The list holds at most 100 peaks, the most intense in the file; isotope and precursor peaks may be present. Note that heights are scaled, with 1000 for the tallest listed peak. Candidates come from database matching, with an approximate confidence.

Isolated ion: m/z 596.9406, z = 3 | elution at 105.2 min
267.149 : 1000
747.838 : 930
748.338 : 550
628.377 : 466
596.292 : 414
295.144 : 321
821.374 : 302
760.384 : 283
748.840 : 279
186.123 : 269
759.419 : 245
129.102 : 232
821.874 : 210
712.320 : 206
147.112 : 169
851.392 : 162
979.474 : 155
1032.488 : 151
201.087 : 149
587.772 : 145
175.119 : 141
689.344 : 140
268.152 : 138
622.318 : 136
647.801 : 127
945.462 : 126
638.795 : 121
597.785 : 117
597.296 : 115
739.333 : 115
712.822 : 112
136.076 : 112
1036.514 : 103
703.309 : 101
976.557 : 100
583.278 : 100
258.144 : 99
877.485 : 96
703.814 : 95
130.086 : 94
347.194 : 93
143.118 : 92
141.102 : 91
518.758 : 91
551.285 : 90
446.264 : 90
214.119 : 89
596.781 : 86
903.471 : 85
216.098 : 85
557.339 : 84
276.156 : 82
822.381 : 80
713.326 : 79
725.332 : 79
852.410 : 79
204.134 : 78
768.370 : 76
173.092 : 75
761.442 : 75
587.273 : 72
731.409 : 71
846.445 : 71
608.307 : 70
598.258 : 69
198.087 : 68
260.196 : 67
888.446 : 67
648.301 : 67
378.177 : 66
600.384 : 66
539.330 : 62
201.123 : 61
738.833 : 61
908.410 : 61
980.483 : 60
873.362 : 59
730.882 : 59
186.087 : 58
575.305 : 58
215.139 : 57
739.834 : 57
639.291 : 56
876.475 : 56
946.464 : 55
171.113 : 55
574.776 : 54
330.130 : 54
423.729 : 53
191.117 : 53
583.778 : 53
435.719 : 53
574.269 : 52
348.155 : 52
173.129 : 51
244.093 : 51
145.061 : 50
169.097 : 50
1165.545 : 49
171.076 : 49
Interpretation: FFAEEEK(cam)NDAGFAEK
Confidence: moderate, 70%
Other contenders: another sequence or form (very weak, 30%)
Annotated peaks:
| m/z | ion |
|---|---|
| 147.112 | y1+ +K |
| 276.156 | y2+ +E |
| 347.194 | y3+ +A |
| 551.285 | y5+ +GF |
| 622.318 | y6+ +A |
| 851.392 | y8+ +ND |
| 1036.514 | y9+ +K(cam) |
| 518.758 | y9++ |
| 1165.545 | y10+ +E |
| 583.278 | y10++ |
| 647.801 | y11++ +E |
| 712.320 | y12++ +E |
| 747.838 | y13++ +A |
| 821.374 | y14++ +F |
| 295.144 | b2+ +FF |
| 129.102 | y1-H2O+ |
| 130.086 | y1-NH3+ |
| 258.144 | y2-H2O+ |
| 574.269 | y10-H2O++ |
| 574.776 | y10-NH3++ |
| 638.795 | y11-H2O++ |
| 703.309 | y12-H2O++ |
| 738.833 | y13-H2O++ |
| 739.333 | y13-NH3++ |
| 267.149 | a2+ |
| 173.092 | int(AE-CO) |
| 201.087 | int(AE) |
| 244.093 | int(DAG) |
| 330.130 | int(AEE) |
| 348.155 | int(FAE) |
| 268.152 | a2+ M+1 |
| 583.778 | y10++ M+1 |
| 639.291 | y11-H2O++ M+1 |
| 648.301 | y11++ M+1 |
| 703.814 | y12-H2O++ M+1 |
| 712.822 | y12++ M+1 |
| 713.326 | y12++ M+2 |
| 739.834 | y13-NH3++ M+1 |
| 748.338 | y13++ M+1 |
| 748.840 | y13++ M+2 |
| 821.874 | y14++ M+1 |
| 822.381 | y14++ M+2 |

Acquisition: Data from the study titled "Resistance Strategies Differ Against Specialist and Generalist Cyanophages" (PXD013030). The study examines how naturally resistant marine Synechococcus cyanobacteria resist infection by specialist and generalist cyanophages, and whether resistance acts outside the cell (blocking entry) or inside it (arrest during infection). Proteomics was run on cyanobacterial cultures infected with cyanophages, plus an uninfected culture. The sample: organism: Synechococcus; treatment: uninfected. Proteolysis: trypsin. The measurements used Q Exactive as the mass spectrometer and HCD for fragmentation.